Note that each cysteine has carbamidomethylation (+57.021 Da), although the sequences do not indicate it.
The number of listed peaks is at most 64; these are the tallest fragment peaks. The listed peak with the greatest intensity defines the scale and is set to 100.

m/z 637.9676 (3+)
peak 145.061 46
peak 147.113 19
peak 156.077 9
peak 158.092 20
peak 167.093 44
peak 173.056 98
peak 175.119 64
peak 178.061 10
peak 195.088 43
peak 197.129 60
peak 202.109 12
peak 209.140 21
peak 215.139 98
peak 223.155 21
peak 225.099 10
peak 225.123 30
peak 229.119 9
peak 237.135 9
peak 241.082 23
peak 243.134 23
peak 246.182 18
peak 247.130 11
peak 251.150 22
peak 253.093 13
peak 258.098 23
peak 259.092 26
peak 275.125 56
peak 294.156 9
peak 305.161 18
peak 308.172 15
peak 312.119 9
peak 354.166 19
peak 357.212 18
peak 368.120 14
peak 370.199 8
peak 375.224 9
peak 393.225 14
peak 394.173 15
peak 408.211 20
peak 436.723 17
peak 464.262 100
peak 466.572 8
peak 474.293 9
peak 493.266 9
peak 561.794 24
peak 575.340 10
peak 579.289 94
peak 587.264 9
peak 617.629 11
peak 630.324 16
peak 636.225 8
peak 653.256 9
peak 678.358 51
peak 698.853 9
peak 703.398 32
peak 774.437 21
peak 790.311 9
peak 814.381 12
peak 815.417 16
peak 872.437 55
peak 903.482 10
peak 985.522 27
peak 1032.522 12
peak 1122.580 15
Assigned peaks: 145.061 a1, 158.092 y1-17, 167.093 GH-28 internal, 173.056 b1, 175.119 y1, 195.088 GH internal, 209.140 HV-28 internal, 223.155 HL-28 internal, 225.099 DH-28 internal, 229.119 LD internal, 237.135 HV internal, 247.130 HH-28 internal, 251.150 HL internal, 253.093 DH internal, 275.125 HH internal, 294.156 GHV internal, 305.161 y2-17, 308.172 HLG internal, 368.120 DDH internal, 393.225 y3, 408.211 y7^2+, 436.723 y8^2+, 464.262 y4, 493.266 y9^2+, 561.794 y10^2+, 579.289 y5, 630.324 y11^2+, 653.256 b5, 678.358 y6, 698.853 y12^2+, 790.311 b6, 815.417 y7, 872.437 y8, 985.522 y9, 1122.580 y10
Best match: [Carbamyl]-ELDDHHHLGHVDAAFR
Probability correct: 0.75
Not ruled out: none close

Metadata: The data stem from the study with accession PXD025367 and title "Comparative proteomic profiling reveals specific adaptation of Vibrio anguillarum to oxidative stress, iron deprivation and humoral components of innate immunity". Sample conditions: organism: Vibrio anguillarum. Enzyme used for proteolysis: trypsin. Measured on Q Exactive (HCD).